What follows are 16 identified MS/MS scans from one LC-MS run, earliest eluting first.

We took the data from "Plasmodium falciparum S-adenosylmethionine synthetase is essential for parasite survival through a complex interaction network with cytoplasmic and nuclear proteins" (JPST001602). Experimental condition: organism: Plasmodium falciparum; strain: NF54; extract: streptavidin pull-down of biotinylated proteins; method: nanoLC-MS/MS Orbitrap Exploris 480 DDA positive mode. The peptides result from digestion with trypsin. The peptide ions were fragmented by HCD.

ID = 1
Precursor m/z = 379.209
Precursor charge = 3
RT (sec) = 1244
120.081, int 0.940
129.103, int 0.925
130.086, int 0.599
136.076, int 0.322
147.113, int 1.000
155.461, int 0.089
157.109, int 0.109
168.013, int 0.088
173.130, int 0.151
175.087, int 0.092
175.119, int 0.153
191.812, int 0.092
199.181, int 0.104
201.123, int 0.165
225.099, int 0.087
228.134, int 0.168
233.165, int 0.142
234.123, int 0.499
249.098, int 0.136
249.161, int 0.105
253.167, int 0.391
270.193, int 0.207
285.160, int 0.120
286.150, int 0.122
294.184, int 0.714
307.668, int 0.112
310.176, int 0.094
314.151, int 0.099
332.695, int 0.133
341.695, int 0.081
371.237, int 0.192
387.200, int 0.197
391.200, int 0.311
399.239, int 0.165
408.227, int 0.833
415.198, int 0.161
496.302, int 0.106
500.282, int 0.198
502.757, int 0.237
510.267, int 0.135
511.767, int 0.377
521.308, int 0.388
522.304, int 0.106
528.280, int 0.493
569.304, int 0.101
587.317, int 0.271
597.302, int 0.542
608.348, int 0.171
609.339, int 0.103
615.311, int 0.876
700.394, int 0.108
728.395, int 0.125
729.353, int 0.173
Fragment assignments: y1 (147.113), y2 (294.184), y3 (408.227), y4 (521.308), y5 (608.348), y8^2+ (511.767), b2 (270.193), b3 (399.239), b4 (528.280), b5 (615.311), b6 (728.395), y1-18 (129.103), y1-17 (130.086), y3-17 (391.200), y8-18^2+ (502.757), b2-17 (253.167), b4-18 (510.267), b5-18 (597.302), a3 (371.237), a4 (500.282), a5 (587.317), internal SL-28 (173.130), internal SL (201.123), internal LN (228.134), internal RE (286.150), internal REE (415.198), imm(F) (120.081)
Suggested sequence: IREESLNFK (confident, 99%)
Elemental formula: C50H82N14O16

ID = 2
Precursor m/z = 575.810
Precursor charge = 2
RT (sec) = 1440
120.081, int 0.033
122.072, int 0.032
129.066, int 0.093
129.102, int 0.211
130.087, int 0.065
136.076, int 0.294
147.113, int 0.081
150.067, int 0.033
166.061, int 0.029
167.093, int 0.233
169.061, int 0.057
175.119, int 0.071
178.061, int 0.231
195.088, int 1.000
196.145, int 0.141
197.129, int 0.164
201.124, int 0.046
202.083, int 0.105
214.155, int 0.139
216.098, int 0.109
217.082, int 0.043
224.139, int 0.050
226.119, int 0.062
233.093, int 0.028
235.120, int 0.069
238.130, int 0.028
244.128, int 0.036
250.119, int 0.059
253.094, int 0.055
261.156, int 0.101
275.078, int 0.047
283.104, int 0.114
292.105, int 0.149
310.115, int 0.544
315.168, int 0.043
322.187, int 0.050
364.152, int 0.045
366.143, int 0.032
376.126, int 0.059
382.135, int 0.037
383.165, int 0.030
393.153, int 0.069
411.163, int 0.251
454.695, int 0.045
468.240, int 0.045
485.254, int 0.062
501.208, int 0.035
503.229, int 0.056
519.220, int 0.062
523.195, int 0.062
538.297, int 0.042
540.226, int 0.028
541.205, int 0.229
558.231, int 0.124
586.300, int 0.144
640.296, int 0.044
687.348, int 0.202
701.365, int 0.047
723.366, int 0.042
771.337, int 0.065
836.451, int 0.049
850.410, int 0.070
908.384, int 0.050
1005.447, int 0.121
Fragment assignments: y1 (147.113), y6 (723.366), y7 (836.451), b2 (216.098), b3 (315.168), y1-18 (129.102), y1-17 (130.087), imm(Y) (136.076)
Suggested sequence: TNVLNAEVYK (fairly confident, 90%)
Elemental formula: C51H83N13O17
Probable co-eluting peptide: EGNYTTYFR/2 at m/z 575.76, with y1 (175.119), y2 (322.187), y3 (485.254), y4 (586.300), y5 (687.348), y6 (850.410)

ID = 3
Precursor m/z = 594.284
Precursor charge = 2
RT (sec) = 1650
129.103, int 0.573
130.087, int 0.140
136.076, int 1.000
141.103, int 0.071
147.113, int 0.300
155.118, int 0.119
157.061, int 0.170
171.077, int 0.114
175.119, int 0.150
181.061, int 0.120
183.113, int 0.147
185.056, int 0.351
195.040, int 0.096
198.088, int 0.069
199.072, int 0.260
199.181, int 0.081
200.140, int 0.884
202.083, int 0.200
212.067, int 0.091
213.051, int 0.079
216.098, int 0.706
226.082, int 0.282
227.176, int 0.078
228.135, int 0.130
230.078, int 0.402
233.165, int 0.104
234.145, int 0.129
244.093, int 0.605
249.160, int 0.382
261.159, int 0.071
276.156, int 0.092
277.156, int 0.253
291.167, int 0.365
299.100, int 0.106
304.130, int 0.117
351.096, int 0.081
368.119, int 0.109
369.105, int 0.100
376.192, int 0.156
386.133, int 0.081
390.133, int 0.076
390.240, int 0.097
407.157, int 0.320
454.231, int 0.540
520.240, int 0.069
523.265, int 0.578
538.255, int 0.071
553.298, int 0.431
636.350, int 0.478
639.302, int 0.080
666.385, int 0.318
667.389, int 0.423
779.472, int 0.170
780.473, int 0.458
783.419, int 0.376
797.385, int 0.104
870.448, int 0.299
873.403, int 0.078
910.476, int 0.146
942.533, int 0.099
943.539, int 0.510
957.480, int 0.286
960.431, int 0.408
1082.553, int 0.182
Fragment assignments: y1 (147.113), y2 (276.156), y4 (538.255), y5 (639.302), y7 (873.403), y8 (960.431), b2 (228.135), b7 (797.385), y1-18 (129.103), y1-17 (130.087), y4-18 (520.240), a2 (200.140)
Suggested sequence: NISSFTFDEK (fairly confident, 90%)
Elemental formula: C53H78N12O19
Probable co-eluting peptide: DNSSFIFSNR/2 at m/z 593.78, with y1 (175.119), b2 (230.078), y3 (376.192), y4 (523.265), y5 (636.350), y6 (783.419), y7 (870.448), y8 (957.480)

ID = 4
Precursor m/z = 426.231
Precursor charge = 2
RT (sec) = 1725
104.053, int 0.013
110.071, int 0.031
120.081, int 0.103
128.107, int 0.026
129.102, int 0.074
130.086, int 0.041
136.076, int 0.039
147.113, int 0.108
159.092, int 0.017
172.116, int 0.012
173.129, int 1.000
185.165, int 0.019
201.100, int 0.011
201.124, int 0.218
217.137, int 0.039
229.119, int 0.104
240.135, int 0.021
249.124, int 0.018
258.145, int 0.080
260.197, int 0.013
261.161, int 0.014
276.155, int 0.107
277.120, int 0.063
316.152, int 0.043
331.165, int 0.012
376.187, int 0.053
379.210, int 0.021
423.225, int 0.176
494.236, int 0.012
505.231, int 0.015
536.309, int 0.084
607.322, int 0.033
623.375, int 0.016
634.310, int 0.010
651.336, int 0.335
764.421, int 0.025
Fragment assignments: y1 (147.113), y2 (276.155), y3 (423.225), y4 (536.309), y5 (651.336), y6 (764.421), b2 (201.124), b3 (316.152), y1-18 (129.102), y1-17 (130.086), y2-18 (258.145), y5-17 (634.310), a2 (173.129), internal LD (229.119), internal FE-28 (249.124), internal IF (261.161), internal FE (277.120), internal DIF (376.187), internal DIFE (505.231), imm(F) (120.081)
Suggested sequence: SLDIFEK (confident, 99%)
Elemental formula: C39H62N8O13

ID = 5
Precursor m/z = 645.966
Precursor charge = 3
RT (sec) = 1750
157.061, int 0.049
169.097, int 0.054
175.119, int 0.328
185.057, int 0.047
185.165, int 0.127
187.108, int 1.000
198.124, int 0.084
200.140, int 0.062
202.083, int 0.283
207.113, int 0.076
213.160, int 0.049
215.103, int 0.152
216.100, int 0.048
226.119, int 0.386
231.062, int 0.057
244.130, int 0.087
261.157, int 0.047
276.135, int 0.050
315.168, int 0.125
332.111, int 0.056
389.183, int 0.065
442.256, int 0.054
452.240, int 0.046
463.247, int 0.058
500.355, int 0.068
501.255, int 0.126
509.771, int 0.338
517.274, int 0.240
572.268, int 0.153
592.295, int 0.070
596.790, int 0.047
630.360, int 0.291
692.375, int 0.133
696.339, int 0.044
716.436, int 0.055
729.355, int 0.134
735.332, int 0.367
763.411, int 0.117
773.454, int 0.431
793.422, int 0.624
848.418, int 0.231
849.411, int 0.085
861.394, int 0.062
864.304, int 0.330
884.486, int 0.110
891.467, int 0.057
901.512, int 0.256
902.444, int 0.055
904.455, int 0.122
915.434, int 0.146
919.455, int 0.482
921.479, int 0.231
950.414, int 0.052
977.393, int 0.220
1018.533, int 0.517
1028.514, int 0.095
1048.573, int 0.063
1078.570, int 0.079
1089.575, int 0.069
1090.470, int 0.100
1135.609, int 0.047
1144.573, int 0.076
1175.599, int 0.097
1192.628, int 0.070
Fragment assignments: y2 (261.157), y4 (463.247), y5 (592.295), y6 (729.355), y7 (915.434), y8 (1028.514), y14^2+ (861.394), b2 (215.103), y2-17 (244.130), a2 (187.108)
Suggested sequence: DVDDTSQFLWHETTNK (confident, 99%)
Elemental formula: C84H122N22O31
Probable co-eluting peptide: KGEEQYLAPQYLNIDR/3 at m/z 646.33, with y1 (175.119), b3 (315.168), y4 (517.274), b5 (572.268), y5 (630.360), b6 (735.332), y6 (793.422), b7 (848.418), b8 (919.455), y7 (921.479), y8 (1018.533), y9 (1089.575), b10 (1144.573)

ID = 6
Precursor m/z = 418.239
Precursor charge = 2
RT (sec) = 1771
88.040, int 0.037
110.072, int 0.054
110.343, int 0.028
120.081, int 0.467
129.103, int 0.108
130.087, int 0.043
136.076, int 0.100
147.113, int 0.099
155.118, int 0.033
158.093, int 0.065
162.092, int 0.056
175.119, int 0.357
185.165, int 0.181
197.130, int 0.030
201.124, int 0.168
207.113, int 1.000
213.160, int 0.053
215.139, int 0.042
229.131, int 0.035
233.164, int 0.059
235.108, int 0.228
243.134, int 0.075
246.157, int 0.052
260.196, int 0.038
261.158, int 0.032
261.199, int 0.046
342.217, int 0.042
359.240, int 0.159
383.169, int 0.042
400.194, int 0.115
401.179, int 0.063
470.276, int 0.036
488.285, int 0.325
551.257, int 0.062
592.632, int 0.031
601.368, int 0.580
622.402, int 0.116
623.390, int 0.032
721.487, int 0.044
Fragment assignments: y1 (175.119), y2 (246.157), y3 (359.240), y4 (488.285), y5 (601.368), b2 (235.108), y1-17 (158.093), y2-17 (229.131), y3-17 (342.217), y4-18 (470.276), a2 (207.113), internal LE-28 (215.139), internal FL-28 (233.164), internal LE (243.134), internal FL (261.158), imm(F) (120.081)
Suggested sequence: SFLELAR (confident, 99%)
Elemental formula: C38H62N10O11

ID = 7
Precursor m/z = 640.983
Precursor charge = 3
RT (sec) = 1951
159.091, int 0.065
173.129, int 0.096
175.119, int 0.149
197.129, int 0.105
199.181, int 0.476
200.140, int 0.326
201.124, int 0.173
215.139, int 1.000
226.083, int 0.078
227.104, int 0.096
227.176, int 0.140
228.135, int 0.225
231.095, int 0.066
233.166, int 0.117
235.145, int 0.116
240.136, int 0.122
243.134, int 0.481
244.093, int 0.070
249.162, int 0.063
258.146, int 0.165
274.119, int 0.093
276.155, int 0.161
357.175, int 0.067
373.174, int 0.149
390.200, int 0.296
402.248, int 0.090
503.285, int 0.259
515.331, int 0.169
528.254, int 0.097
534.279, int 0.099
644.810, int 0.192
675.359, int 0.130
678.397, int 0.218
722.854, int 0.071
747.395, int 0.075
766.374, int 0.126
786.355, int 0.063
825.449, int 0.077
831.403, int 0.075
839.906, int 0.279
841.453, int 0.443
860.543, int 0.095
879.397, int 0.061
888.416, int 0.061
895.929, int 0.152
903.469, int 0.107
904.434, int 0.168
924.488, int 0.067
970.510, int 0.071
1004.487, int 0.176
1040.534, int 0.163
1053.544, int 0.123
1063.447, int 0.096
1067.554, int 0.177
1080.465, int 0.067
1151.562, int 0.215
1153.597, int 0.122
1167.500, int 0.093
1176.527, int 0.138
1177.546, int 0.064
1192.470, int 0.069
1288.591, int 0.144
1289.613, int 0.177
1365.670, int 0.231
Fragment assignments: y2 (276.155), y4 (503.285), y8 (1004.487), y9 (1151.562), y10^2+ (644.810), y12^2+ (722.854), y14^2+ (839.906), y15^2+ (904.434), b2 (243.134), b3 (390.200), b13^2+ (766.374), y2-18 (258.146), y3-17 (373.174), b15-17^2+ (879.397), a2 (215.139), internal IL-28 (199.181), internal NI-28 (200.140), internal NE-18 (226.083), internal IL (227.176), internal NI (228.135), internal NE (244.093), internal LNE (357.175)
Suggested sequence: IEFSGVHFC[Carbamidomethyl]NNILNEK (confident, 99%)
Elemental formula: C85H129N23O26S

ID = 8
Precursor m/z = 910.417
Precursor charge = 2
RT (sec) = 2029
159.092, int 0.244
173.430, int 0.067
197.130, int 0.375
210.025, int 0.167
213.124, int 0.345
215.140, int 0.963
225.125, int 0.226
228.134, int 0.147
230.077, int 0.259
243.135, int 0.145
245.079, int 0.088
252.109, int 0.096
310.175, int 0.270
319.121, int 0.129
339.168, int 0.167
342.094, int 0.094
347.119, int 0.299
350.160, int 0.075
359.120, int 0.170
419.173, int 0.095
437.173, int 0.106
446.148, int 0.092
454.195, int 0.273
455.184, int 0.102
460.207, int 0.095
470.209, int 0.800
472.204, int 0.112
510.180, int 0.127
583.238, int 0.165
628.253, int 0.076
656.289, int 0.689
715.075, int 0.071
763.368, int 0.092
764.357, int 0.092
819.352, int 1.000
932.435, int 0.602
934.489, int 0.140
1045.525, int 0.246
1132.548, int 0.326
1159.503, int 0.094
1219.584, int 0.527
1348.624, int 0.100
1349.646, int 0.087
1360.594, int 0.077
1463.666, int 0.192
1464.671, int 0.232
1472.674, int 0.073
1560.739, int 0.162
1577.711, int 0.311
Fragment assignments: y2 (310.175), y3 (470.209), y4 (656.289), y5 (819.352), y6 (932.435), y7 (1045.525), y8 (1132.548), y9 (1219.584), y10 (1348.624), y11 (1463.666), y12 (1577.711), b2 (243.135), b4 (472.204), b2-18 (225.125), b3-18 (339.168), b4-18 (454.195), b4-17 (455.184), b5-18 (583.238), a2 (215.140), internal IN (228.134), internal ND (230.077), internal DE (245.079), internal WC[Carbamidomethyl]-28 (319.121), internal WC[Carbamidomethyl] (347.119), internal NDE (359.120), internal YWC[Carbamidomethyl] (510.180), imm(W) (159.092), y11 isotope (1464.671)
Suggested sequence: EINDESSLIYWC[Carbamidomethyl]YK (confident, 99%)
Elemental formula: C82H118N18O27S

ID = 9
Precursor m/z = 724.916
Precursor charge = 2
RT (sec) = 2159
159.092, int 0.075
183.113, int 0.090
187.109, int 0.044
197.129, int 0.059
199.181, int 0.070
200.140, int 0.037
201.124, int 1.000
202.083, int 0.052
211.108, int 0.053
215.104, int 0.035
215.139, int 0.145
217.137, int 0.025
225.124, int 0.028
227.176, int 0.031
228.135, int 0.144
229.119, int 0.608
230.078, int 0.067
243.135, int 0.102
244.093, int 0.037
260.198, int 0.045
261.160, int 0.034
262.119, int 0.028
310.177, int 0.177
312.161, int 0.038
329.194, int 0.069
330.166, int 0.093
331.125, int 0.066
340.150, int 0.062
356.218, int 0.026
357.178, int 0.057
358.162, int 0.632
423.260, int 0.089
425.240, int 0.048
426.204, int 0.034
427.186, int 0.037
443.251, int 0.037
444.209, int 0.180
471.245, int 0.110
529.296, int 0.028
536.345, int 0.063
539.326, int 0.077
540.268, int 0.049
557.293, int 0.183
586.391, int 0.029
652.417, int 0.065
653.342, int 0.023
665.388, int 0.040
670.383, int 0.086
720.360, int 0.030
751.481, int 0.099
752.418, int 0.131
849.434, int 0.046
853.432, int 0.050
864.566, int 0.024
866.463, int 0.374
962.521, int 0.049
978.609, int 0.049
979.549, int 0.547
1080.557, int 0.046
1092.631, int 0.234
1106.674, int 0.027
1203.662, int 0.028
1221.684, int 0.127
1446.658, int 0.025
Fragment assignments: y3 (329.194), y5 (539.326), y6 (652.417), y7 (751.481), y8 (864.566), y9 (978.609), y10 (1106.674), b2 (230.078), y3-17 (312.161), a2 (202.083)
Suggested sequence: DNIQNIVLPIPGR (fairly confident, 90%)
Elemental formula: C64H109N19O19
Probable co-eluting peptide: DLEIINSELIYK/2 at m/z 725.40, with b2 (229.119), y2 (310.177), b3 (358.162), y3 (423.260), b4 (471.245), y4 (536.345), y5 (665.388), y6 (752.418), y7 (866.463), y8 (979.549), y9 (1092.631)

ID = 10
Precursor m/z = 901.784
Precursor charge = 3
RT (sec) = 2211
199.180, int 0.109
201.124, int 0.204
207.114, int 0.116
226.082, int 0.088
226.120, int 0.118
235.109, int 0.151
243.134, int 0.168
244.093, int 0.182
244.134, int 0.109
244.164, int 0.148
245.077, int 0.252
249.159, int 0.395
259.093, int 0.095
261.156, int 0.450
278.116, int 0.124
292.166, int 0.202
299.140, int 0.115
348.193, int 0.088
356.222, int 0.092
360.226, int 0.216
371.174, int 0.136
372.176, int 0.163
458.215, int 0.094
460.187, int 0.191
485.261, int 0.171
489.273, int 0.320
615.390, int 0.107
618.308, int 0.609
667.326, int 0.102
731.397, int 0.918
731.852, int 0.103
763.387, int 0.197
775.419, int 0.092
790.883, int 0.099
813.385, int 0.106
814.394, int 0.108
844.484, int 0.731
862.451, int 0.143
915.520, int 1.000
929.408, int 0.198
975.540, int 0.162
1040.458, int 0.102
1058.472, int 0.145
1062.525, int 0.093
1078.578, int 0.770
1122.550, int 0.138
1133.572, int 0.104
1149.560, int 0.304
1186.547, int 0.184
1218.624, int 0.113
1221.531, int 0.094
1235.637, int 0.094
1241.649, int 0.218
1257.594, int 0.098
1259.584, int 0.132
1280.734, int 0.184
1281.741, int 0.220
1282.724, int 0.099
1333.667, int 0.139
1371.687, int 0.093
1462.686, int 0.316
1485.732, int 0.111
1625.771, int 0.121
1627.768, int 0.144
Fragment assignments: y2 (261.156), y3 (360.226), y4 (489.273), y5 (618.308), y6 (731.397), y7 (844.484), y8 (915.520), y9 (1078.578), y10 (1241.649), y12 (1485.732), b5 (615.390), b6 (775.419), b7 (862.451), b8 (975.540), b10 (1218.624), b11 (1333.667), b11^2+ (667.326), b12 (1462.686), b12^2+ (731.852), b13 (1625.771), b13^2+ (813.385), y2-17 (244.134), a2 (249.159), internal SL (201.124), internal YA-28 (207.114), internal NE-18 (226.082), internal YA (235.109), internal IE (243.134), internal NE (244.093), internal ED (245.077), internal EE (259.093), internal YK (292.166), internal YAL (348.193), internal LIE (356.222), internal PIC[Carbamidomethyl] (371.174), internal IEE (372.176), internal LIEE (485.261)
Suggested sequence: LYKPIC[Carbamidomethyl]SLNEDEYYALIEEVNK (confident, 99%)
Elemental formula: C122H187N27O40S

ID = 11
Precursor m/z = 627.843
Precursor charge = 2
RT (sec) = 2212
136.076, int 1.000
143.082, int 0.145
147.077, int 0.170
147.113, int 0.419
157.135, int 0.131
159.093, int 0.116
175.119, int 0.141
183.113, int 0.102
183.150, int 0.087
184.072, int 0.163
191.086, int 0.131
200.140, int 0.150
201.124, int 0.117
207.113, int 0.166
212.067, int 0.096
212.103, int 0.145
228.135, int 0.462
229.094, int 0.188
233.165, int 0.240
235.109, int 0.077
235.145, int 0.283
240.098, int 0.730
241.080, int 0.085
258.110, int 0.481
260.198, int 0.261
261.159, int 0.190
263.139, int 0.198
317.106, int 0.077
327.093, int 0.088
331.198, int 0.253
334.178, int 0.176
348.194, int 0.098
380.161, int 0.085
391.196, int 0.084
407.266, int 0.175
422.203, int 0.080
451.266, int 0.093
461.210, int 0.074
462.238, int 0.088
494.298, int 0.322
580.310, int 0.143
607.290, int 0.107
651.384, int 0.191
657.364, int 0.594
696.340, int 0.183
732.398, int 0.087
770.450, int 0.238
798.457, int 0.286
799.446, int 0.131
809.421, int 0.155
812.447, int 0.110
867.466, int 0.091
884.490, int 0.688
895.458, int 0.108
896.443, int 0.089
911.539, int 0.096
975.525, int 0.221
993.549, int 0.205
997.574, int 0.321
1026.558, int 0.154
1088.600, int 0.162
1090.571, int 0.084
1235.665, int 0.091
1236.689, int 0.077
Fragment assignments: y1 (147.113), y2 (260.198), y3 (407.266), y4 (494.298), y5 (657.364), y6 (770.450), y7 (884.490), y8 (997.574), b2 (258.110), y7-17 (867.466), b2-18 (240.098), b2-17 (241.080), b5-18 (580.310), internal IN-28 (200.140), internal SF-28 (207.113), internal IN (228.135), internal FI-28 (233.165), internal SF (235.109), internal FI (261.159), internal SFI (348.194), internal NIY (391.196), imm(Y) (136.076)
Suggested sequence: EQINIYSFIK (confident, 99%)
Elemental formula: C59H91N13O17
Probable co-eluting peptide: NNDLFSIYLR/2 at m/z 627.83, with y1 (175.119), b2 (229.094), y3 (451.266), y5 (651.384), y6 (798.457), y7 (911.539), y8 (1026.558)

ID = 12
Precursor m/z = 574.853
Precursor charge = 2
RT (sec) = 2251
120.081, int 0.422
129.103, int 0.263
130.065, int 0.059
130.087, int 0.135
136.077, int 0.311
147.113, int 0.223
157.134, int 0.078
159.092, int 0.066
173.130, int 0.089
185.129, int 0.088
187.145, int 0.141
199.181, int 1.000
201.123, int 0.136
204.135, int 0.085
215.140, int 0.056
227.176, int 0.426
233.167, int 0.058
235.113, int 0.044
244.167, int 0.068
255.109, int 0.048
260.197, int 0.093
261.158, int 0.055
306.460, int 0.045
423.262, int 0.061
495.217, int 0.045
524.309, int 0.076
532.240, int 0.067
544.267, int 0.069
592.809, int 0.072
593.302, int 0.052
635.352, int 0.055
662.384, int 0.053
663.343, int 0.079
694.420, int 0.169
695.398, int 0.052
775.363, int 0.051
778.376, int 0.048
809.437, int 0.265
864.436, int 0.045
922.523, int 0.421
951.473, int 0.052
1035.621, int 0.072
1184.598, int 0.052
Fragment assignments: y1 (147.113), y2 (260.197), y3 (423.262), y4 (524.309), y6 (694.420), y7 (809.437), y8 (922.523), y9 (1035.621), b2 (227.176), y1-18 (129.103), y1-17 (130.087), a2 (199.181), internal LT-28 (187.145), internal LT (215.140), imm(Y) (136.077)
Suggested sequence: LLLDGLTYIK (confident, 99%)
Elemental formula: C55H93N11O15

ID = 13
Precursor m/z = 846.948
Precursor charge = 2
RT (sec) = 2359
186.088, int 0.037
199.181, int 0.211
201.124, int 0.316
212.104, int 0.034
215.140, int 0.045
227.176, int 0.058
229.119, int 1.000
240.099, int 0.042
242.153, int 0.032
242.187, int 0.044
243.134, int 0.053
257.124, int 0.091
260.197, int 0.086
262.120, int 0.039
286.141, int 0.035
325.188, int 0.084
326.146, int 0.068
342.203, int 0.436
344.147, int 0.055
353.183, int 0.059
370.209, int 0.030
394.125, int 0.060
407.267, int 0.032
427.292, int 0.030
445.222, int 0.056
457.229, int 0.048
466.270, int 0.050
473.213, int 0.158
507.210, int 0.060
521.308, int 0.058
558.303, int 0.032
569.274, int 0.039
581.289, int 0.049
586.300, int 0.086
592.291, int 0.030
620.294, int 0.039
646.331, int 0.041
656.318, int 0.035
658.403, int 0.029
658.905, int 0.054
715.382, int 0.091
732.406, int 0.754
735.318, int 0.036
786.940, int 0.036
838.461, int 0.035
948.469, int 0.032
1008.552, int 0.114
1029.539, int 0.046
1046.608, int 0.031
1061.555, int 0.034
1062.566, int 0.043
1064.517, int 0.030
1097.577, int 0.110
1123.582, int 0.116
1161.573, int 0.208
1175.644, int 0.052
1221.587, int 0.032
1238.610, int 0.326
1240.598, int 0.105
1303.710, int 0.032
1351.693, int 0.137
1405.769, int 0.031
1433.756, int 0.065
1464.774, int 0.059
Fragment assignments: y2 (260.197), y3 (407.267), y4 (521.308), y6 (732.406), y8 (1008.552), y9 (1123.582), y10 (1238.610), y11 (1351.693), y12 (1464.774), b2 (229.119), b3 (342.203), y2-18 (242.187), y6-17 (715.382), y10-17 (1221.587), a2 (201.124), internal LI-28 (199.181), internal PN (212.104), internal EL-28 (215.140), internal LI (227.176), internal EL (243.134), internal NF (262.120), internal LPN (325.188), internal PNN (326.146), internal IDD (344.147), internal DDY (394.125), internal LIDD (457.229), internal PNNF (473.213), internal IDDY (507.210), internal PNNFI (586.300)
Suggested sequence: VELIDDYLPNNFIK (confident, 99%)
Elemental formula: C79H121N17O24

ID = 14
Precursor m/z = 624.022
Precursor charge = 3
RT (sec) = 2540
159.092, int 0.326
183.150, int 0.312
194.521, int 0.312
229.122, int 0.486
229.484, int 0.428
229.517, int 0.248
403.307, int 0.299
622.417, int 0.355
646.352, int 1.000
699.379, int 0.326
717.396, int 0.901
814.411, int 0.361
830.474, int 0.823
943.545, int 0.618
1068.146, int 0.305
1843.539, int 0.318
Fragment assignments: y6 (646.352), y7 (717.396), y8 (830.474), y9 (943.545), b2 (229.122), b7 (814.411), y7-18 (699.379)
Suggested sequence: IDPLFNNIIIAGINSQK (fairly confident, 90%)
Elemental formula: C85H140N22O25

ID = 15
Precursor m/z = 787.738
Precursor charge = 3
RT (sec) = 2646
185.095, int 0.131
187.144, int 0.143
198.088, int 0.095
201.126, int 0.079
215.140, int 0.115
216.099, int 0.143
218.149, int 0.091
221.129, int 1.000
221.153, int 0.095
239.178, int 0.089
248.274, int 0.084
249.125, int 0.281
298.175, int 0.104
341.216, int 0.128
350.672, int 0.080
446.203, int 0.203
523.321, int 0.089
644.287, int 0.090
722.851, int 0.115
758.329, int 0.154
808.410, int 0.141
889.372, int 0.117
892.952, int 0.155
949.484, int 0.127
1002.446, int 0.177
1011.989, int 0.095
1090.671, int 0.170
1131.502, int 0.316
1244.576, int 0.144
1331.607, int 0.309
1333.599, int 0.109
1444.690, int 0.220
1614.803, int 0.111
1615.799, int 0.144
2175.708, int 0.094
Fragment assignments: y2 (218.149), y5 (644.287), y6 (758.329), y7 (889.372), y8 (1002.446), y9 (1131.502), y10 (1244.576), y11 (1331.607), y12 (1444.690), y12^2+ (722.851), y14 (1614.803), y16^2+ (892.952), y17^2+ (949.484), b2 (249.125), y2-17 (201.126), b4-18 (446.203), a2 (221.129), internal TI-28 (187.144), internal NT-18 (198.088), internal TI (215.140), internal NT (216.099), internal IGIG (341.216), y14 isotope (1615.799)
Suggested sequence: TFNTIGIGLLSLELMNHC[Carbamidomethyl]EAK (confident, 99%)
Elemental formula: C103H169N27O32S2

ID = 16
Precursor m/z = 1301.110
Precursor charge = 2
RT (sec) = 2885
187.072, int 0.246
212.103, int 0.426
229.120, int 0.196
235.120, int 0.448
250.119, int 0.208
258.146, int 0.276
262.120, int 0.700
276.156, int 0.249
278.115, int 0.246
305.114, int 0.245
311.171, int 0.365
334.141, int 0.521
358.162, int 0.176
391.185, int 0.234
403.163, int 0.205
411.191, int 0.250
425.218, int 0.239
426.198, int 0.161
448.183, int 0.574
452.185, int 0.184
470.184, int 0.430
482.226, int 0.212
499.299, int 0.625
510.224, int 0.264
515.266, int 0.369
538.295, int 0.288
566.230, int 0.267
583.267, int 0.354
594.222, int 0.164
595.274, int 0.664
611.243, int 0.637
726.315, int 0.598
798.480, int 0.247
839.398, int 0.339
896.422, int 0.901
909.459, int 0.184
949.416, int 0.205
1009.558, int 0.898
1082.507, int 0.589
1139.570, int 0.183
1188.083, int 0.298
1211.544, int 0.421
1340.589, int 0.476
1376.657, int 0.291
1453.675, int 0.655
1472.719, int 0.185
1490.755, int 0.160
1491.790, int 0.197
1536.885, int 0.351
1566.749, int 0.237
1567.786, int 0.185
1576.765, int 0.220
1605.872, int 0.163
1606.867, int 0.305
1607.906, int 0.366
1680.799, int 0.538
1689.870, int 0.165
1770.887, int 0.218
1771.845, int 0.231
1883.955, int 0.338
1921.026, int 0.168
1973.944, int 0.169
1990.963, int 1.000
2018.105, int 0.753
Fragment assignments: y2 (276.156), y3 (391.185), y5 (595.274), y6 (726.315), y7 (839.398), y8 (896.422), y9 (1082.507), y10 (1211.544), y11 (1340.589), y12 (1453.675), y13 (1566.749), y14 (1680.799), y17 (1990.963), b2 (187.072), b3 (334.141), b4 (448.183), b5 (611.243), y2-18 (258.146), y17-17 (1973.944), b5-17 (594.222), internal PN (212.103), internal NY-28 (250.119), internal FN (262.120), internal NY (278.115), internal PNV (311.171), internal PNVN (425.218)
Suggested sequence: DAFNYPNVNILEEWGLMGFDEK (confident, 99%)
Elemental formula: C119H169N27O37S